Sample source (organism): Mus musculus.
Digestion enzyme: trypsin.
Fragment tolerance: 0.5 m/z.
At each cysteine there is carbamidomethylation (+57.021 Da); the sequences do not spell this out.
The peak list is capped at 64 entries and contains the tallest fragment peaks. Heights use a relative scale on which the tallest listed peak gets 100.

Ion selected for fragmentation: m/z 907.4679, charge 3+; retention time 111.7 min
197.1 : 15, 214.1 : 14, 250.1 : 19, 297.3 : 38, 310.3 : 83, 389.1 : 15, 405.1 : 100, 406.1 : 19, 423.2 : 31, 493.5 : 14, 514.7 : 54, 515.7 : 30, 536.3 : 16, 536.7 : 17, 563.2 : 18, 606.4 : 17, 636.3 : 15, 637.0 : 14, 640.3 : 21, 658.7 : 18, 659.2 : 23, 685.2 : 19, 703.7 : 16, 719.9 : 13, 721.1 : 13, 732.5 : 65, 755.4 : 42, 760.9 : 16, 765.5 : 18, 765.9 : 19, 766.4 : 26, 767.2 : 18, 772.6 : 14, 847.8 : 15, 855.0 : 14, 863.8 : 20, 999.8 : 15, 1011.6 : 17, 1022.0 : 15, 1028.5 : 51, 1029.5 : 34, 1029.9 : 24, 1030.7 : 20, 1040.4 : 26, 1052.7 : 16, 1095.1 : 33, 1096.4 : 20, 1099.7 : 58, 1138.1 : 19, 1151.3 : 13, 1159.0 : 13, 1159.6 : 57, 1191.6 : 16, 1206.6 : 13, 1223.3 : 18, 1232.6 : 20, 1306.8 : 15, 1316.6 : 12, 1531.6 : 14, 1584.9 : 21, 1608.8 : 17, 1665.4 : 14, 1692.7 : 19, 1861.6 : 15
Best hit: CPFPPRPEN[Deamidated]GYVNYPAKPVLLYK
Confidence: highly likely
Elemental formula: C129H190N30O33S
Calculated monoisotopic mass: 2719.3832 Da
Precursor error: -0.5 ppm
Bonds covered: 11 of 22
Neutral mass: 2719.382 Da
Order not fixed by the main ion series: C1-P2, P4-R6, P7-N9, G10-Y11, V12-N13, P15-K17, P18-V19, Y22-K23
Ion assignments:
m/z 310.3: y2
m/z 405.1: b3
m/z 406.1: b3 isotope
m/z 423.2: y3
m/z 514.7: y9^2
m/z 536.3: y4
m/z 659.2: b11^2
m/z 732.5: y6
m/z 755.4: b6
m/z 765.5: b13^2
m/z 1011.6: y9-NH3
m/z 1028.5: y9
m/z 1029.5: y9 isotope
m/z 1052.7: y18-H2O^2
m/z 1096.4: b9
m/z 1159.0: y20^2
m/z 1191.6: y10
m/z 1206.6: b21^2
m/z 1223.3: y21-H2O^2
m/z 1232.6: y21^2
m/z 1316.6: b11
m/z 1692.7: b14